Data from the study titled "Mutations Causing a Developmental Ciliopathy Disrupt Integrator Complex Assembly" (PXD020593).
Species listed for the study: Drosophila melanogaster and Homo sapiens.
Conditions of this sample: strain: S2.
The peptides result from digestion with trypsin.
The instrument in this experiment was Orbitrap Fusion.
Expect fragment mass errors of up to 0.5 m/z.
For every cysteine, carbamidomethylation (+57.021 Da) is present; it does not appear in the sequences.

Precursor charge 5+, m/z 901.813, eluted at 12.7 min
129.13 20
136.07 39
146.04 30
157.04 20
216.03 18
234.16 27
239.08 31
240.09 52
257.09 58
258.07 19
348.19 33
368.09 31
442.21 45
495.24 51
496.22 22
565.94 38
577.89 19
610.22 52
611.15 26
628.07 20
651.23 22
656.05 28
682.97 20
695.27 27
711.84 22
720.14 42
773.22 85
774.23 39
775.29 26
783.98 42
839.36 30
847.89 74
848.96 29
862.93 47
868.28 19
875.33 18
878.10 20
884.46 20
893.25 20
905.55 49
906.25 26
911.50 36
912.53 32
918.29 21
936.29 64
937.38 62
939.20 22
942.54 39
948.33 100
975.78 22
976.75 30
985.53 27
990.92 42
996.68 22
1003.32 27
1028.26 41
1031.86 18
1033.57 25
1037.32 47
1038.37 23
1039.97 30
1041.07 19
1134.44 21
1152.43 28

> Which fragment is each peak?
y2 +SK 234.16
y3 +N 348.19
y4 +F 495.24
y5 +D 610.22
y6 +Y 773.22
y7 +Y 936.29
y8 +T 1037.32
b4 442.21
b11^2+ 656.05
b12^2+ +Q 720.14
b13^2+ +Q 783.98
b14^2+ +Q 847.89
b17^2+ +QQQ 1039.97
b21^3+ 862.93
b22^3+ +Q 905.55
b23^3+ +Q 948.33
b24^3+ +Q 990.92
b25^3+ +Q 1033.57
y1-H2O 129.13
y2-H2O 216.03
y7-H2O 918.29
y9-NH3 1134.44
a2 or b3^2+ 157.04
immonium Y 136.07
y4 isotope 496.22
y5 isotope 611.15
y6 isotope 774.23
y8 isotope 1038.37

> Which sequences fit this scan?
SPQEPQHHQLQQQQQQQQQHNQQQQQQNTYYDFNSK
How sure: firm, 99%